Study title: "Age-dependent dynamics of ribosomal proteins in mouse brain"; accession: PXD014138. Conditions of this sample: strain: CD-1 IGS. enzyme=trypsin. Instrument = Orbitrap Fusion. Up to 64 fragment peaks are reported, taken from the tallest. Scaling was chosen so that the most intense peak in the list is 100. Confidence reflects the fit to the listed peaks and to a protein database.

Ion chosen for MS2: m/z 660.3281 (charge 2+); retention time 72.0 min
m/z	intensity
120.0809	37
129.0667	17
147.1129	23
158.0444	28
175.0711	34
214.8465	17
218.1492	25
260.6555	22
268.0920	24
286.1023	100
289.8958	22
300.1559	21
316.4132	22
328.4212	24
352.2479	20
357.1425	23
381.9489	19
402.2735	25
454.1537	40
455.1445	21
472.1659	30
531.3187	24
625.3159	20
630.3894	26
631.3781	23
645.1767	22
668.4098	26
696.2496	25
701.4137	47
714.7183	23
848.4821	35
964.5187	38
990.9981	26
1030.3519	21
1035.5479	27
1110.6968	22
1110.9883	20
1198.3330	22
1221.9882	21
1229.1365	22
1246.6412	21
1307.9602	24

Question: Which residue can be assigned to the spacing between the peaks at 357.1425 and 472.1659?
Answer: A gap of 115.0234 fits aspartate (D), residue mass 115.0269.

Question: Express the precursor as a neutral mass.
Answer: Computed: 1318.642 Da. Method: (m/z − 1.00728) × 2.

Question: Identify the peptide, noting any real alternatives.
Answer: (fo)-EQADFAVEALAK, probability 0.90

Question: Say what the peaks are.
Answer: 120.0809 -> imm F | 147.1129 -> y1 | 158.0444 -> b1 | 218.1492 -> y2 | 268.0920 -> b2-18 | 286.1023 -> b2 | 300.1559 -> internal AVE | 357.1425 -> b3 | 402.2735 -> y4 | 454.1537 -> b4-18 | 455.1445 -> b4-17 | 472.1659 -> b4 | 531.3187 -> y5 | 630.3894 -> y6 | 701.4137 -> y7 | 848.4821 -> y8

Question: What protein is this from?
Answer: Myosin-10 (Myh10, Q61879), residues 415 to 426.

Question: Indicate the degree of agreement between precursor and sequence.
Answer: By calculation the m/z is 660.3275, which means an error of +0.9 ppm.